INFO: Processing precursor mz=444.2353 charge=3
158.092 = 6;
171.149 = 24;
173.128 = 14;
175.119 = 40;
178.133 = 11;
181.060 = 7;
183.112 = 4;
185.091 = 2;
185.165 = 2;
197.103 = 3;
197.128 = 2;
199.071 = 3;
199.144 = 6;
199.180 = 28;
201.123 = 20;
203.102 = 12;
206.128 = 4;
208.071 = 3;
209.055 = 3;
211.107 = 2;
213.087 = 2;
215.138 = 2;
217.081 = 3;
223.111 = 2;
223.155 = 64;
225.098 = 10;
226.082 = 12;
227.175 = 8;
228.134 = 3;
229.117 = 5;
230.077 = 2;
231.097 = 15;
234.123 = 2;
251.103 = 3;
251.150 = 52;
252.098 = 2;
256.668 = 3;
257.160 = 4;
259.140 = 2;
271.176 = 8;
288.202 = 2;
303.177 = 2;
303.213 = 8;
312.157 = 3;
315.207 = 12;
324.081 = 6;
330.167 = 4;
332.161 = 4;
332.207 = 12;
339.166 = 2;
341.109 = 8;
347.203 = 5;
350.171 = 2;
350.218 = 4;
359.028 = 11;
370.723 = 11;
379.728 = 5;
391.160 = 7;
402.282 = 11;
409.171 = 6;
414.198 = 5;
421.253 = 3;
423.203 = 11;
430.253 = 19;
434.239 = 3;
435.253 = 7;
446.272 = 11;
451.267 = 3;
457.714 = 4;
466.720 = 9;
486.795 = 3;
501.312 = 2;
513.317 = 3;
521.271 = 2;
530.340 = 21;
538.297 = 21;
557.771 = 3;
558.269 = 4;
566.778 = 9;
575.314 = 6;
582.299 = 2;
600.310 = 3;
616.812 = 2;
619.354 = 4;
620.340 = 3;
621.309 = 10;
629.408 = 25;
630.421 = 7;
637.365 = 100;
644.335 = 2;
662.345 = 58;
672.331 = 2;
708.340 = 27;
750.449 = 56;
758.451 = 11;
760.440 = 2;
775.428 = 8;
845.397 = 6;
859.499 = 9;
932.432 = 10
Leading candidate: ENDLTEVQVKR (confidence 0.99)
Elemental formula: C55H95N17O21
Theoretical neutral mass: 1329.6888 Da
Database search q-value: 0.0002
Protein: Biotin carboxyl carrier protein of acetyl-CoA carboxylase (accB, Q5LUP2)
Location: 22-32
Organism: Ruegeria pomeroyi
Neutral mass: 1329.684 Da
Residues the ladder does not order: E1-D3
Explained peaks:
* 158.092 = y1-NH3
* 175.119 = y1
* 226.082 = b2-H2O
* 257.160 = y4-NH3^2
* 303.213 = y2
* 312.157 = internal DLT-H2O
* 315.207 = y5^2
* 330.167 = internal DLT
* 341.109 = b3-H2O
* 370.723 = y6-H2O^2
* 379.728 = y6^2
* 402.282 = y3
* 430.253 = y7^2
* 486.795 = y8^2
* 513.317 = y4-NH3
* 530.340 = y4
* 629.408 = y5
* 758.451 = y6
* 859.499 = y7
Likely co-fragmented peptide: HLVSYIR [z=2] - b2 251.150, y2 288.202, b3 350.218, y3 451.267, y4 538.297, b5 600.310, y5 637.365, y6 750.449

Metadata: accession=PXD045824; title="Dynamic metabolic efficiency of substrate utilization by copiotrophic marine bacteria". Species listed for the study: Alteromonas macleodii and Ruegeria pomeroyi DSS-3. Experimental condition: strain: DSS-3; material: cells; medium: acetate. Digested with trypsin. Acquired on Orbitrap Fusion.